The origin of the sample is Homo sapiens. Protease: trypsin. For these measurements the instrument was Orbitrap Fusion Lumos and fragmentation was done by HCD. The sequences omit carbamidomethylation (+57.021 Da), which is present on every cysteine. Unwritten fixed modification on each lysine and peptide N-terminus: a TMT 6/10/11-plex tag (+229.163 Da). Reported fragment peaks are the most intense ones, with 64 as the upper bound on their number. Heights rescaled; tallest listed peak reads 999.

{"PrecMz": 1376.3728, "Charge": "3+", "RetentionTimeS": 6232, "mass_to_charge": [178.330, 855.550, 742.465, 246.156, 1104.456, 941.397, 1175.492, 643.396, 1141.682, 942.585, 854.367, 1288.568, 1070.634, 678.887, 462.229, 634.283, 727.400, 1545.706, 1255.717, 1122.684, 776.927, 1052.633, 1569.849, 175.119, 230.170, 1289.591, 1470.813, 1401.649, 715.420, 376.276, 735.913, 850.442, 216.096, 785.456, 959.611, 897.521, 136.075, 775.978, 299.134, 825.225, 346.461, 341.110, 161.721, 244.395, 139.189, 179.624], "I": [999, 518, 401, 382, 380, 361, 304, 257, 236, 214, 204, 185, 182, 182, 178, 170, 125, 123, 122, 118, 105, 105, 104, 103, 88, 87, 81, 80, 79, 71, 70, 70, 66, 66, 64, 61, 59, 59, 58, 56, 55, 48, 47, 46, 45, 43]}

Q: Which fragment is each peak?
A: Imm-Y 136.075 | y(1) 175.119 | int SQ 216.096 | whole tag 230.170 | y(2) 246.156 | y(4) 462.229 | y(6) 634.283 | b(4) 643.396 | b(5) 742.465 | y(8) 854.367 | b(6) 855.550 | y(9) 941.397 | b(7) 942.585 | b(8)-H2O 1052.633 | b(8) 1070.634 | y(10) 1104.456 | b(9) 1141.682 | y(11) 1175.492 | b(10) 1255.717 | y(12) 1288.568 | y(13) 1401.649 | b(13) 1470.813 | y(15) 1545.706 | b(14) 1569.849

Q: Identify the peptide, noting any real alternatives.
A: ALTQVLSQANTGGVQSTLLLNNEGSLLAYSGYGDTDAR
How sure: 99%
Close rivals: none